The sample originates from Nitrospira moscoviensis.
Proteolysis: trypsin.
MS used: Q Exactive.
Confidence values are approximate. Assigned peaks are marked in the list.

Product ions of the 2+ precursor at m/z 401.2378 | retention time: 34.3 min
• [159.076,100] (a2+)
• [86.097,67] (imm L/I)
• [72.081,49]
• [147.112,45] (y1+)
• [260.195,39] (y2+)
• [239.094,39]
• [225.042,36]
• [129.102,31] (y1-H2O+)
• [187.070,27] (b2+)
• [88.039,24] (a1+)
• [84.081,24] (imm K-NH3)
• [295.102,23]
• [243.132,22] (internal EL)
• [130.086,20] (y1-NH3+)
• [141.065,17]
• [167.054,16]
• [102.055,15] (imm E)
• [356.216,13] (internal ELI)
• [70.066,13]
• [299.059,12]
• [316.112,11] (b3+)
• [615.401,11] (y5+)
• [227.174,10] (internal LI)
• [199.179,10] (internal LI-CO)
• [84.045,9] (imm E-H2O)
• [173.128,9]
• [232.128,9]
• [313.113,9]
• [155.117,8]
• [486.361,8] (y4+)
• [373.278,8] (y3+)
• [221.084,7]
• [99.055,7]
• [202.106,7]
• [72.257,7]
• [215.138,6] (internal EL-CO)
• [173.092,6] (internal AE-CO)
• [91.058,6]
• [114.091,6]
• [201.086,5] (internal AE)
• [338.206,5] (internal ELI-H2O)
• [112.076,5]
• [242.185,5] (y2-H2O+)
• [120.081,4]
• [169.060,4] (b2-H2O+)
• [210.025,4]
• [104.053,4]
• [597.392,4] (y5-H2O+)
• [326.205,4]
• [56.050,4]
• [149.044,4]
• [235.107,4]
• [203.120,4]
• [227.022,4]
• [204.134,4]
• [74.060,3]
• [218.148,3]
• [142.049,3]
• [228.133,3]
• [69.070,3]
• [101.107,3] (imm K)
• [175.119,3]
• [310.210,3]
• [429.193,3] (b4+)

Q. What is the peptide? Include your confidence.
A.
* DAELIIK 0.99

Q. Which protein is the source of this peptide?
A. Putative Cell division protein DivIVA (NITMOv2_0633, A0A0K2G888), residues 92 to 98.

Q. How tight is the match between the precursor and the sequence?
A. Calculated m/z 401.2395 implies an error of -4.1 ppm.